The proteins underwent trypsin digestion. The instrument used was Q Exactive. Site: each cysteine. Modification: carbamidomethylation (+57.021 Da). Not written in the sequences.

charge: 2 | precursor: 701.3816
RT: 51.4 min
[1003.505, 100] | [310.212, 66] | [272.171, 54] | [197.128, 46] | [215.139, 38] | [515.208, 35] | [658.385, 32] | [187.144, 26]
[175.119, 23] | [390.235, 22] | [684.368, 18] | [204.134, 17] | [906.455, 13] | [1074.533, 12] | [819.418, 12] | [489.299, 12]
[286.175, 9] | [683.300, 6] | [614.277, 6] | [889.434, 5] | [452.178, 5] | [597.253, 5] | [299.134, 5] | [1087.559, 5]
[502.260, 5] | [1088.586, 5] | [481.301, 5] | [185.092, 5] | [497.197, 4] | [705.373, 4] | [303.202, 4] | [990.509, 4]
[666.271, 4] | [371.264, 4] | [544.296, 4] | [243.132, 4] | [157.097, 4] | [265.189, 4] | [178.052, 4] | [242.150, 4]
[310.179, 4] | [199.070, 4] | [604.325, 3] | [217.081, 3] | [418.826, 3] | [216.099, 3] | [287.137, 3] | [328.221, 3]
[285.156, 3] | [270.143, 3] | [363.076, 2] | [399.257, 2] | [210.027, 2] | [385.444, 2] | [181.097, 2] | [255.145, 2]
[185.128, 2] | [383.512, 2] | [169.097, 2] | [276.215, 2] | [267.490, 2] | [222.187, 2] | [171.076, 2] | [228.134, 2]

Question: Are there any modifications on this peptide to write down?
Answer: No, nothing to report.

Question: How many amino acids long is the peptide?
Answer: The peptide has 14 residues.

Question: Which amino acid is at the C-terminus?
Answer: Lysine (K).

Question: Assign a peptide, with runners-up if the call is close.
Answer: ITLAPSNTDVSVGK
Confidence: confident, 99%

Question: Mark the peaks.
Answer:
  1003.505 y10
  310.212 b3-H2O
  197.128 b2-H2O
  215.139 b2
  515.208 internal-PSNTD
  187.144 a2
  390.235 y4
  204.134 y2
  906.455 y9
  1074.533 y11
  819.418 y8
  489.299 y5
  286.175 y3-NH3
  614.277 internal-PSNTDV
  889.434 y9-NH3
  299.134 internal-PSN
  502.260 y10^2
  185.092 internal-PS
  705.373 y7
  303.202 y3
  371.264 a4
  157.097 internal-VG
  199.070 internal-TD-H2O
  604.325 y6
  217.081 internal-TD
  216.099 internal-NT
  328.221 b3
  399.257 b4
  185.128 internal-LA
  169.097 internal-AP

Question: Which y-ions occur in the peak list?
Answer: y2, y3, y4, y5, y6, y7, y8, y9, y10 and y11.

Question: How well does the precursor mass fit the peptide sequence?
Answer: The theoretical m/z is 701.3828, which gives an error of -1.8 ppm.